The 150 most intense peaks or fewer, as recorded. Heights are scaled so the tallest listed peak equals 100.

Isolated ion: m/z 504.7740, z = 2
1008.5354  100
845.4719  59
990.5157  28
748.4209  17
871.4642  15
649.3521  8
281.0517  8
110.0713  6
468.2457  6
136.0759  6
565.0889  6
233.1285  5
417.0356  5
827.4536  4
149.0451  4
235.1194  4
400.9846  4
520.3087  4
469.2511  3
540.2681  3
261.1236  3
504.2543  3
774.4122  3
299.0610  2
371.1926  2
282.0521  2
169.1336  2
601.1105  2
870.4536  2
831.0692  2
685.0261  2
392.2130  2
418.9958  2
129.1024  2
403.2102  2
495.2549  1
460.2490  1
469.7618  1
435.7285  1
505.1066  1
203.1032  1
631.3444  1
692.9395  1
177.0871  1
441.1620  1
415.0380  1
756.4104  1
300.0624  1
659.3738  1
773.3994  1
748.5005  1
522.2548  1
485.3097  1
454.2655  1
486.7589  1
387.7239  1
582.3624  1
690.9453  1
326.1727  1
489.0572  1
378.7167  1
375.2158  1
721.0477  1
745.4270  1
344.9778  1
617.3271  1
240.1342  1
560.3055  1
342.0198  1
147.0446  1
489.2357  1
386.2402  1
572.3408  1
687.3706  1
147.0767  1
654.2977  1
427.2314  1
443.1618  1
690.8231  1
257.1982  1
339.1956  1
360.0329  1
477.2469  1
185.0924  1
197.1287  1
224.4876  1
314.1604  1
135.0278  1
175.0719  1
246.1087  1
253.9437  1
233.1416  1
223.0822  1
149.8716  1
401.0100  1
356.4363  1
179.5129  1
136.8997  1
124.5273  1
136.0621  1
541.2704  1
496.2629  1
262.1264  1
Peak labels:
177.0871,y2 +SA
392.2130,y4 +KS
520.3087,y5 +K
649.3521,y6 +E
748.4209,y7 +V
845.4719,y8 +P
261.1236,b2 +YP
489.2357,b4 +VE
617.3271,b5 +K
745.4270,b6 +K
460.2490,b8 2+ +SS
246.1087,y3-H2O
631.3444,y6-H2O
233.1285,a2
1008.5354,prec
326.1727,internal-PVE
386.2402,internal-EKK
454.2655,internal-PVEK
485.3097,internal-VEKK
582.3624,internal-PVEKK
136.0759,imm(Y)
262.1264,b2 iso1
Best match: YPVEKKSSA 0.99
Mods: none | Chemical formula: C45H73N11O15 | Monoisotopic mass: 1007.5288 Da | Precursor error: +4.6 ppm | Intensity explained: 57% | Taxon: Homo sapiens | Precursor neutral mass: 1007.533 Da
Probable second peptide in the scan: HPPAHPPPSA, 2+, precursor 504.26. Ions: b2 235.1194, y4 371.1926, b4 403.2102, y5 468.2457, b5 540.2681, y8 773.3994, y9 870.4536

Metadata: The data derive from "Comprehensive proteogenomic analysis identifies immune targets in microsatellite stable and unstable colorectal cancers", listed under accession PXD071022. Organism of origin: Homo sapiens. Conditions of this sample: material: primary tumor tissue (colon); clinical group: colorectal adenocarcinoma; extract: HLA class I peptides (W6/32 immunoprecipitation). Protease: none. Source instrument: Orbitrap Ascend.